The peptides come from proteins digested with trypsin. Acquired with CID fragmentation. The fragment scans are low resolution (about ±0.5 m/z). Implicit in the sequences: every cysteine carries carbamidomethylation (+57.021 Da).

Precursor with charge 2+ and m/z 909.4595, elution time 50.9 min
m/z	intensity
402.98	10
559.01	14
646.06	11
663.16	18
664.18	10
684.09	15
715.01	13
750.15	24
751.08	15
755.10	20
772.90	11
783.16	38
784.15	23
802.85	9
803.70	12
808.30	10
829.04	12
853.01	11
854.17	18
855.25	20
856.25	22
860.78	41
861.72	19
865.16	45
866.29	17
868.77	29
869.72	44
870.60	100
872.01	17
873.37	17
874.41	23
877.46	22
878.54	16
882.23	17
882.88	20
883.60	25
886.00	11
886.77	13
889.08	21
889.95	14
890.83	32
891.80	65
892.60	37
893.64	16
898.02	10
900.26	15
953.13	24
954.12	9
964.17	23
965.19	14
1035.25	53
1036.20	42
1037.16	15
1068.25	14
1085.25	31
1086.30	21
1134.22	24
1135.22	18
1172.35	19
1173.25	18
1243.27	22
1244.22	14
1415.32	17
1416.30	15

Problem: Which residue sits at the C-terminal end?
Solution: Lysine (K)

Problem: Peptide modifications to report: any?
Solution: Nope.

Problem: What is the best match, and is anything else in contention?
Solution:
1) LCEPALVAVDSPQYQK, probability 0.99

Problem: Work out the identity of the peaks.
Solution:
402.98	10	b3
559.01	14	unassigned
646.06	11	y5-NH3
663.16	18	y5
664.18	10	y5 isotope
684.09	15	b6
715.01	13	unassigned
750.15	24	y6
751.08	15	unassigned
755.10	20	a7
772.90	11	y14++
783.16	38	b7
784.15	23	b7 isotope
802.85	9	unassigned
803.70	12	unassigned
808.30	10	unassigned
829.04	12	unassigned
853.01	11	unassigned
854.17	18	b8
855.25	20	unassigned
856.25	22	unassigned
860.78	41	unassigned
861.72	19	unassigned
865.16	45	y7
866.29	17	y7 isotope
868.77	29	unassigned
869.72	44	unassigned
870.60	100	unassigned
872.01	17	unassigned
873.37	17	unassigned
874.41	23	unassigned
877.46	22	unassigned
878.54	16	unassigned
882.23	17	unassigned
882.88	20	unassigned
883.60	25	unassigned
886.00	11	unassigned
886.77	13	unassigned
889.08	21	unassigned
889.95	14	unassigned
890.83	32	unassigned
891.80	65	unassigned
892.60	37	unassigned
893.64	16	unassigned
898.02	10	unassigned
900.26	15	precursor-H2O++
953.13	24	b9
954.12	9	b9 isotope
964.17	23	y8
965.19	14	y8 isotope
1035.25	53	y9
1036.20	42	y9 isotope
1037.16	15	unassigned
1068.25	14	b10
1085.25	31	unassigned
1086.30	21	unassigned
1134.22	24	y10
1135.22	18	y10 isotope
1172.35	19	unassigned
1173.25	18	unassigned
1243.27	22	unassigned
1244.22	14	unassigned
1415.32	17	unassigned
1416.30	15	unassigned

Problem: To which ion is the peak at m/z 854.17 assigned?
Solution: Assignment for m/z 854.17: b8, i.e. the first 8 residues (LCEPALVA), charge 1+.

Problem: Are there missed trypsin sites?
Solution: None.

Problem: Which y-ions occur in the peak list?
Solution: y5, y6, y7, y8, y9, y10 and y14.